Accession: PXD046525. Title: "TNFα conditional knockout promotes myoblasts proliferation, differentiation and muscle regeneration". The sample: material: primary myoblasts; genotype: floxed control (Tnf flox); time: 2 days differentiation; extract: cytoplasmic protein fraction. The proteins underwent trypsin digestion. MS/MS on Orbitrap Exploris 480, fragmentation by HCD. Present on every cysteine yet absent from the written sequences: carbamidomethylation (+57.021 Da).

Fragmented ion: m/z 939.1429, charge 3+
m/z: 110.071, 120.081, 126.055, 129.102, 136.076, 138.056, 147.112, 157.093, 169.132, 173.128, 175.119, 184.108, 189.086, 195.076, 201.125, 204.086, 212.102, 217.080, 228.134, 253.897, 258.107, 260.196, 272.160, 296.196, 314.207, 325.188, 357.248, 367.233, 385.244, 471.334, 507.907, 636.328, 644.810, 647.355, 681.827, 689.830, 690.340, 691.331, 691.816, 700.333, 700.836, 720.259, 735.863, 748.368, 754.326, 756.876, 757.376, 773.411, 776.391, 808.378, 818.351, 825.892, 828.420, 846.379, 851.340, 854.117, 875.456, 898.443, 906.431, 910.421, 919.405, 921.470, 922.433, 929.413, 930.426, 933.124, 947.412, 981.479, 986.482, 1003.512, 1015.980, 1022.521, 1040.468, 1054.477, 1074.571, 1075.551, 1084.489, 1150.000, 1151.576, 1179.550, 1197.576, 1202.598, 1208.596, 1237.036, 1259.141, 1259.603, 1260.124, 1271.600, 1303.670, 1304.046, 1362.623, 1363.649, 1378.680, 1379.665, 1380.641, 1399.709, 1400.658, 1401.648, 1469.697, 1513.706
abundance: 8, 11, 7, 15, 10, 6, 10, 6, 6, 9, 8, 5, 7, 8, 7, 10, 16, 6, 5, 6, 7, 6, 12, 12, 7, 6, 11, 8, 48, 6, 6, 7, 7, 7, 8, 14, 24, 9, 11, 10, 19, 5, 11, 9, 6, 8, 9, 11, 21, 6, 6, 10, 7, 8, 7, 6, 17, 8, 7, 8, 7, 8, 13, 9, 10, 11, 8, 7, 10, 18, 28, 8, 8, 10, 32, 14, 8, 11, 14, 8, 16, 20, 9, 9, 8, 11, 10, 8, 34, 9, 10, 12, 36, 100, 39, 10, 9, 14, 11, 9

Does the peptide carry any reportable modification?
Yes. Modification list: deamidation on N5.

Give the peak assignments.
147.112 y1, 260.196 y2, 647.355 y5, 776.391 y6, 875.456 y7, 1003.512 y8, 1074.571 y9, 1202.598 y10, 1303.670 y11, 1208.596 y20^2, 1259.141 y21^2, 212.102 b2, 947.412 b8, 1271.600 b11, 700.333 b12^2, 756.876 b13^2, 129.102 y1-H2O, 986.482 y8-NH3, 1399.709 y12-NH3, 828.420 y14-NH3^2, 195.076 b2-NH3, 929.413 b8-H2O, 691.331 b12-H2O^2, 691.816 b12-NH3^2, 748.368 b13-NH3^2, 898.443 b16-NH3^2, 184.108 a2, 933.124 precursor-H2O^3, 325.188 PVQ internal, 120.081 imm. F, 757.376 b13^2 iso1

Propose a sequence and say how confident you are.
NPSTN[Deamidated]FREPVQQLTQAQVEQMQLK
Estimated confidence: probable, 85%
Other candidates: NPSTNFREPVQ[Deamidated]QLTQAQVEQMQLK, outside chance, 5%

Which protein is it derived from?
Spermidine synthase (Srm, Q64674), residues 254 to 277.

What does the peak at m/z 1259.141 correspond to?
m/z 1259.141 is labelled y21^2, which refers to the last 21 residues (TNFREPVQQLTQAQVEQMQLK), charge 2+.

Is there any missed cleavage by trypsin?
Yes, 1: after R7.